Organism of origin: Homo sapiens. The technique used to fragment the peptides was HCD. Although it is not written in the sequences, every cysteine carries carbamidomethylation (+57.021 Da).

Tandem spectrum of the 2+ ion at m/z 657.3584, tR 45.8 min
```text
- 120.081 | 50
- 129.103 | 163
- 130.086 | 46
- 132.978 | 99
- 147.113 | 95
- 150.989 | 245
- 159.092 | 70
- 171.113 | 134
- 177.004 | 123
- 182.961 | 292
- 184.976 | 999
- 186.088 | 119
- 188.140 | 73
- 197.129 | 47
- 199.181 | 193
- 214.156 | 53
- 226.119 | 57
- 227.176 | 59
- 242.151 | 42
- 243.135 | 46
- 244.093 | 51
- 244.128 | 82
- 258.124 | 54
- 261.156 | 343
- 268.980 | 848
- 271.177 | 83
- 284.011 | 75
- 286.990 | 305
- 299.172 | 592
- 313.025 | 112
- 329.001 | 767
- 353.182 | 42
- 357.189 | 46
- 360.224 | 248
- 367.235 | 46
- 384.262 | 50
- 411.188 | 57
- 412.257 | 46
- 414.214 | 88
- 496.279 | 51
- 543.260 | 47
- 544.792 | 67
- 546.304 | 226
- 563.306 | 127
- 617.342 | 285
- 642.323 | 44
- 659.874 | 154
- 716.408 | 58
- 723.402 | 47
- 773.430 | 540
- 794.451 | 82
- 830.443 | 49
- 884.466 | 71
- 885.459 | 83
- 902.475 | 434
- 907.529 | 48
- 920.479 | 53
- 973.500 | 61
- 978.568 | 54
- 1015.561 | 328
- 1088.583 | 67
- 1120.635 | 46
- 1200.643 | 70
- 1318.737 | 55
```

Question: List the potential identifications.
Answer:
  LGQLEGVAWVNK (90%)

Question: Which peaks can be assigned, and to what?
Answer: 129.103 [y1-18] | 130.086 [y1-17] | 147.113 [y1] | 159.092 [imm(W)] | 171.113 [b2] | 244.128 [y2-17] | 261.156 [y2] | 271.177 [a3] | 299.172 [b3] | 360.224 [y3] | 384.262 [a4] | 412.257 [b4] | 414.214 [internal GVAW] | 546.304 [y4] | 563.306 [y10-18^2+] | 617.342 [y5] | 716.408 [y6] | 773.430 [y7] | 884.466 [y8-18] | 902.475 [y8] | 1015.561 [y9] | 1200.643 [y11]

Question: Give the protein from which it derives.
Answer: Interferon regulatory factor 3 (IRF3, Q14653), residues 18 to 29.

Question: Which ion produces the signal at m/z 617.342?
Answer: Ion: y5. m/z: 617.342. Corresponds to the last 5 residues (AWVNK), charge 1+.